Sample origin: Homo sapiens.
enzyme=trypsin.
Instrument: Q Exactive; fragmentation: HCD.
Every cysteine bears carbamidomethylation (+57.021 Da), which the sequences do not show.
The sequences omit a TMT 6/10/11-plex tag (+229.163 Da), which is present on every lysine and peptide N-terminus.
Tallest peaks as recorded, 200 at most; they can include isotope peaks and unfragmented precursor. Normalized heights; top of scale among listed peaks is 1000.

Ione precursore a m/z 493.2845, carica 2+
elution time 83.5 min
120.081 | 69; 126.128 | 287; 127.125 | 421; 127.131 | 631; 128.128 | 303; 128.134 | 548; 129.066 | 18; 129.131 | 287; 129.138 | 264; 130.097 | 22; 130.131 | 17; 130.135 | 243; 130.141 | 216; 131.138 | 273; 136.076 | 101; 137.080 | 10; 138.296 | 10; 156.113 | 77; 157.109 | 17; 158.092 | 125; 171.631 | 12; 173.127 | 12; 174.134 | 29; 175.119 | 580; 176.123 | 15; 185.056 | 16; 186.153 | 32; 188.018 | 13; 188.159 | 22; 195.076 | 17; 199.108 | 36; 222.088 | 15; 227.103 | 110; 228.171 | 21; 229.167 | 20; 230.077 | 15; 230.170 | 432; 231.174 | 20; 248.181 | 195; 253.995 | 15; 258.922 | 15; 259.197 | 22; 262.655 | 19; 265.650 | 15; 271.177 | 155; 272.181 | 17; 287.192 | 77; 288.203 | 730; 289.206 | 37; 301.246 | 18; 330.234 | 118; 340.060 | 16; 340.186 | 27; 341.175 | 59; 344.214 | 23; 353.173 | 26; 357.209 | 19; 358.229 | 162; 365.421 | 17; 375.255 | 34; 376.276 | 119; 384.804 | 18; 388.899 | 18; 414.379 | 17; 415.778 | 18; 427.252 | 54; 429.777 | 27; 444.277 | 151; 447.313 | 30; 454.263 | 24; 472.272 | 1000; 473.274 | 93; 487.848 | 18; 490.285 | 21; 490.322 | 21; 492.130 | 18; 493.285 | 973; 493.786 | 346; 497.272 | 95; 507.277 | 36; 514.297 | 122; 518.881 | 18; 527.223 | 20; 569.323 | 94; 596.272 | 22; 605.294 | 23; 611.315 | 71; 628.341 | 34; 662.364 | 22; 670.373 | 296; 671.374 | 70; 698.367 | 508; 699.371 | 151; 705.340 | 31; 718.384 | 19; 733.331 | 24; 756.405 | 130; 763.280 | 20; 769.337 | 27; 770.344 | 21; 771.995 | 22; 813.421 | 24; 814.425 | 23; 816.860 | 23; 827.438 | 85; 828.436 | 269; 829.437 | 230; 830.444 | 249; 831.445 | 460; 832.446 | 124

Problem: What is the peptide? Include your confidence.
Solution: GANPELR, 99%

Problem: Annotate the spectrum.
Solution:
126.128,reporter ion
127.125,reporter ion
127.131,reporter ion
128.128,reporter ion
128.134,reporter ion
129.131,reporter ion
129.138,reporter ion
130.131,reporter ion
130.135,reporter ion
130.141,reporter ion
131.138,reporter ion
157.109,y1-H2O
158.092,y1-NH3
175.119,y1
176.123,y1 13C
199.108,int PE-CO
227.103,int PE
230.170,cleaved tag
231.174,cleaved tag 13C
259.197,a1
271.177,y2-NH3
272.181,y2-NH3 13C
287.192,b1
288.203,y2
289.206,y2 13C
330.234,a2
340.186,int PEL
358.229,b2
444.277,a3
454.263,b3-H2O
472.272,b3
473.274,b3 13C
493.285,parent(2+)
493.786,parent(2+) 13C
497.272,y4-NH3
514.297,y4
569.323,b4
611.315,y5-NH3
628.341,y5
670.373,a5
671.374,a5 13C
698.367,b5
699.371,b5 13C